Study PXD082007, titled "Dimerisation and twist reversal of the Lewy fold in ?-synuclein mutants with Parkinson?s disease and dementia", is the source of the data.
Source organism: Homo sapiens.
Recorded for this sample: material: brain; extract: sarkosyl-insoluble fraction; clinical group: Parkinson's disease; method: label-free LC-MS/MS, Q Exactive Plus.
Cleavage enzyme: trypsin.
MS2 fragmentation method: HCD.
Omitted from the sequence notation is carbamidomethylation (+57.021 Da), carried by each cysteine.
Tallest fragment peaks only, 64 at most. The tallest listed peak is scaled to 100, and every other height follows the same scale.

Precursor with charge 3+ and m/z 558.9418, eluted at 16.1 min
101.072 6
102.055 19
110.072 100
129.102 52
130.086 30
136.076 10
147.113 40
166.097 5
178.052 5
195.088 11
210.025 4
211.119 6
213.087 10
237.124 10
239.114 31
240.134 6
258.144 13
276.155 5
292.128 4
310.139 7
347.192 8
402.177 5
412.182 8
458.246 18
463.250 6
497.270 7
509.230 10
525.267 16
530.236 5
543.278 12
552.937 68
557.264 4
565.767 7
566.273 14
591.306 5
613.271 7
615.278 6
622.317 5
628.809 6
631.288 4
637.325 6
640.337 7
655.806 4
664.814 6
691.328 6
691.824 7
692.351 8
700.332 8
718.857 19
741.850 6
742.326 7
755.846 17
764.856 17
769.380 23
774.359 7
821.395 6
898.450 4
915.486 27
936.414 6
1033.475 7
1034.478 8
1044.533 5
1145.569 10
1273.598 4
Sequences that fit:
1. HTYQTEPDRTVAEK 0.99
Formula: C71H111N21O26
Theoretical neutral mass: 1673.8009 Da
Error: +1.6 ppm
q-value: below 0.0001
Source protein: AMP deaminase 3 (AMPD3, Q01432)
Position in protein: 335-348
Species: Homo sapiens
Residues whose order the peaks leave open: P7-T10
Interpreted peaks: {"Imm-Q": 101.072, "Imm-E": 102.055, "Imm-H": 110.072, "y(1)-H2O+": 129.102, "y(1)-NH3+": 130.086, "Imm-Y": 136.076, "y(1)+": 147.113, "a(2)+": 211.119, "internal PD": 213.087, "b(2)+": 239.114, "y(2)-H2O+": 258.144, "y(2)+": 276.155, "internal YQ": 292.128, "y(3)+": 347.192, "b(3)+": 402.177, "y(8)++": 458.246, "b(4)+": 530.236, "precursor-H2O+++": 552.937, "b(5)-H2O+": 613.271, "b(10)++": 615.278, "y(11)-NH3++": 628.809, "b(5)+": 631.288, "y(11)++": 637.325, "internal PDRTVA": 640.337, "b(11)-H2O++": 655.806, "b(11)++": 664.814, "b(12)-H2O++": 691.328, "b(12)-NH3++": 691.824, "b(12)++": 700.332, "y(12)++": 718.857, "b(13)-H2O++": 755.846, "b(13)++": 764.856, "y(13)++": 769.380, "y(8)+": 915.486, "y(9)+": 1044.533, "y(10)+": 1145.569}